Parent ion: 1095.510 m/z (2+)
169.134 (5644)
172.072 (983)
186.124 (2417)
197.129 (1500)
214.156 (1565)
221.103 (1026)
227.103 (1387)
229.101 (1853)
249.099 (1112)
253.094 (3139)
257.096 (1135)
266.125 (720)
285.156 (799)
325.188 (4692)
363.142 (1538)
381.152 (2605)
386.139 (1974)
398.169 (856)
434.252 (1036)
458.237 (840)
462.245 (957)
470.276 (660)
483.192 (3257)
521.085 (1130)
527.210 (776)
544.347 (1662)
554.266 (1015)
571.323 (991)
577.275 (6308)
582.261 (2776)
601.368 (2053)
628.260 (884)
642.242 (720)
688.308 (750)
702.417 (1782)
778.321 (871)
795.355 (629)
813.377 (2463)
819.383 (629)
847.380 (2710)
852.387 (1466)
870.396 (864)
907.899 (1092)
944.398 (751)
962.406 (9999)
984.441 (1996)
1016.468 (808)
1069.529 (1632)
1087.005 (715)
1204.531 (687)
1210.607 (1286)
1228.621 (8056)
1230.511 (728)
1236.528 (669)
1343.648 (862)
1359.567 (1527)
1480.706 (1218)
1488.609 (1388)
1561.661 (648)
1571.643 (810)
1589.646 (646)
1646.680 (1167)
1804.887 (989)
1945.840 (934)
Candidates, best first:
1. C(pyrocam)IEPVQHDPGNEETGKGNLL	75%
Ion assignments:
544.35,y5
601.37,y6
702.42,y7
1228.62,y12
1343.65,y13
1480.71,y14
1804.89,y17
257.10,b2
386.14,b3
483.19,b4
582.26,b5
847.38,b7
962.41,b8
1359.57,b12
1488.61,b13
1589.65,b14
1646.68,b15
1945.84,b18
1210.61,y12-18
944.40,b8-18
1571.64,b14-18
229.10,a2
554.27,a5
819.38,a7
1561.66,a14
1087.01,p-17(2+)
169.13,int PV-28
172.07,int GN
186.12,int GK
197.13,int PV
227.10,int EP
253.09,int HD
266.13,int QH
285.16,int GNL
325.19,int PVQ
381.15,int QHD
398.17,int PGNE
462.25,int PVQH
527.21,int PGNEE
577.28,int PVQHD
628.26,int PGNEET

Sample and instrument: Organism(s): Caenorhabditis elegans. Proteins were cut into peptides with chymotrypsin.